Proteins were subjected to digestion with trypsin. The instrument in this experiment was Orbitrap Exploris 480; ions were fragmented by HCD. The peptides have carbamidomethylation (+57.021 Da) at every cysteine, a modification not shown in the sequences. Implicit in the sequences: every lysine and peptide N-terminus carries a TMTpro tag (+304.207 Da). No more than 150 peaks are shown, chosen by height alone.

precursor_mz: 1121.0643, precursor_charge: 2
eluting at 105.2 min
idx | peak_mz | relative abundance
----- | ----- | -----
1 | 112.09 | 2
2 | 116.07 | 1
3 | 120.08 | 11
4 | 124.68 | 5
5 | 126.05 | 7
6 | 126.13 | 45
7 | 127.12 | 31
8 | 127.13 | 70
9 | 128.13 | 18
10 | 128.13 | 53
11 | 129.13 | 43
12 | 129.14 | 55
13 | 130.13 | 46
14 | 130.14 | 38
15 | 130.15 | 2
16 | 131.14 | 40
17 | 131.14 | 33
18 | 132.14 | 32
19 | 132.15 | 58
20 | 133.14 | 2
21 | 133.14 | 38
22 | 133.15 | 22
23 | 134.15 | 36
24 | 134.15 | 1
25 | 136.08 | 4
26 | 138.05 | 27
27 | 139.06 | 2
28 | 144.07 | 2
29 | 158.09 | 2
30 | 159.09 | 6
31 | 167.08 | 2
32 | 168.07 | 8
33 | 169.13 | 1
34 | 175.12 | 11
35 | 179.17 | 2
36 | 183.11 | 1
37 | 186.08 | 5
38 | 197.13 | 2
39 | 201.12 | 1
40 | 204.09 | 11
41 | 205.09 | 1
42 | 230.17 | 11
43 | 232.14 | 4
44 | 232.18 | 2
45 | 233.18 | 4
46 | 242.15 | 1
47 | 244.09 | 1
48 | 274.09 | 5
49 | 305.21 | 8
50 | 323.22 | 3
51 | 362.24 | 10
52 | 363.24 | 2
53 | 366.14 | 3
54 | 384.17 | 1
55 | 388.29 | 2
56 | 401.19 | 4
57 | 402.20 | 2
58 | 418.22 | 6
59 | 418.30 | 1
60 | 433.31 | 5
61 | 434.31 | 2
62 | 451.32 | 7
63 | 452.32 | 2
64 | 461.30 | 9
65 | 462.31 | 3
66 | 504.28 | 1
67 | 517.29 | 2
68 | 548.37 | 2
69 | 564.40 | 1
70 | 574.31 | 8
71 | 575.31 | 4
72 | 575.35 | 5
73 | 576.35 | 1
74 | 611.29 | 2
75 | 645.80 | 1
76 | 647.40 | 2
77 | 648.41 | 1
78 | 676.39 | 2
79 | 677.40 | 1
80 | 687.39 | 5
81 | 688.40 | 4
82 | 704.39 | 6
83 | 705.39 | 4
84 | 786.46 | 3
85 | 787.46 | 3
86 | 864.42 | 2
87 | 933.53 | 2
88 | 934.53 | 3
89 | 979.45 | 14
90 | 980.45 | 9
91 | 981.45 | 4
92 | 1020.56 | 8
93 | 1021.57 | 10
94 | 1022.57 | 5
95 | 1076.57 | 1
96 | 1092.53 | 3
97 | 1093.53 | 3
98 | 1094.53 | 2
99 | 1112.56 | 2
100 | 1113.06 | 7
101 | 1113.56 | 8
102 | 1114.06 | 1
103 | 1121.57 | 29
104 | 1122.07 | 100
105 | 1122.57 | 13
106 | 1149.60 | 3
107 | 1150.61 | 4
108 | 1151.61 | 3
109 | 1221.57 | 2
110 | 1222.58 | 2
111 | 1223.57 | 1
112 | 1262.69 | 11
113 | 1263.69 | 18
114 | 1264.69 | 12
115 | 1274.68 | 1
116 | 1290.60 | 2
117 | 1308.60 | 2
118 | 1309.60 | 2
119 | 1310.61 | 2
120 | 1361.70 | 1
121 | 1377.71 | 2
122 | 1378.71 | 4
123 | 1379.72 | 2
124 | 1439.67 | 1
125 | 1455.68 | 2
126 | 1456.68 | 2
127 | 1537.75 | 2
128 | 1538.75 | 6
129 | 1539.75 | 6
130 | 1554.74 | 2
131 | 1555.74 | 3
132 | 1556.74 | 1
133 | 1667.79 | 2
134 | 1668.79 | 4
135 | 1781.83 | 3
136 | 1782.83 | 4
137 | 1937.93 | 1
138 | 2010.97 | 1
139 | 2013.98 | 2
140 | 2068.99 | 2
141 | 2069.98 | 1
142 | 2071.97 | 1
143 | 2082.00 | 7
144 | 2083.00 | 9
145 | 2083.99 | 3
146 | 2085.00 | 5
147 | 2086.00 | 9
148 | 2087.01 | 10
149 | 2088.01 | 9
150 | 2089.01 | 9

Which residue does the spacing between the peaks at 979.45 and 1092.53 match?
Difference 113.08, in line with leucine or isoleucine (L/I) (residue mass 113.08).

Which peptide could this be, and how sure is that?
GVNECDIESFVLGVWGR
Estimated probability: 0.99

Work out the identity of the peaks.
y1+ +R (175.12); y2+ +G (232.14); y3+ +W (418.22); y4+ +V (517.29); y5+ +G (574.31); y6+ +L (687.39); y7+ +V (786.46); y8+ +F (933.53); y9+ +S (1020.56); y10+ +E (1149.60); y11+ +I (1262.69); y12+ +D (1377.71); y13+ +C (1537.75); b1+ +G (362.24); b2+ +V (461.30); b3+ +N (575.35); b4+ +E (704.39); b5+ +C (864.42); b6+ +D (979.45); b7+ +I (1092.53); b8+ +E (1221.57); b9+ +S (1308.60); b10+ +F (1455.68); b11+ +V (1554.74); y1-NH3+ (158.09); y3-NH3+ (401.19); b9-H2O+ (1290.60); a2+ (433.31); a4+ (676.39); precursor-NH3++ (1112.56); immonium R-NH3 (112.09); immonium F (120.08); immonium W (159.09); whole tag (305.21); reporter (126.13); reporter (127.12); reporter (127.13); reporter (128.13); reporter (128.13); reporter (129.13); reporter (129.14); reporter (130.13); reporter (130.14); reporter (130.15); reporter (131.14); reporter (131.14); reporter (132.14); reporter (132.15); reporter (133.14); reporter (133.14); reporter (133.15); reporter (134.15); reporter (134.15); b1+ isotope (363.24); y3-NH3+ isotope (402.20); a2+ isotope (434.31); b2+ isotope (462.31); y5+ isotope (575.31); b3+ isotope (576.35); a4+ isotope (677.40); y6+ isotope (688.40); b4+ isotope (705.39); y7+ isotope (787.46); b6+ isotope (980.45); b6+ 2nd isotope (981.45); y9+ isotope (1021.57); y9+ 2nd isotope (1022.57); b7+ isotope (1093.53); b7+ 2nd isotope (1094.53); y10+ isotope (1150.61); y10+ 2nd isotope (1151.61); b8+ isotope (1222.58); b8+ 2nd isotope (1223.57); b9+ isotope (1309.60); b9+ 2nd isotope (1310.61); b10+ isotope (1456.68); b11+ isotope (1555.74); b11+ 2nd isotope (1556.74)

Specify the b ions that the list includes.
b1, b2, b3, b4, b5, b6, b7, b8, b9, b10 and b11.

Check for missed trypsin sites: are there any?
Zero.

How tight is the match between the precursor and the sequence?
The computed m/z is 1121.0683; the error is therefore -3.6 ppm.

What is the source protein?
Tubulointerstitial nephritis antigen-like (TINAGL1, Q9GZM7), residues 442 to 458.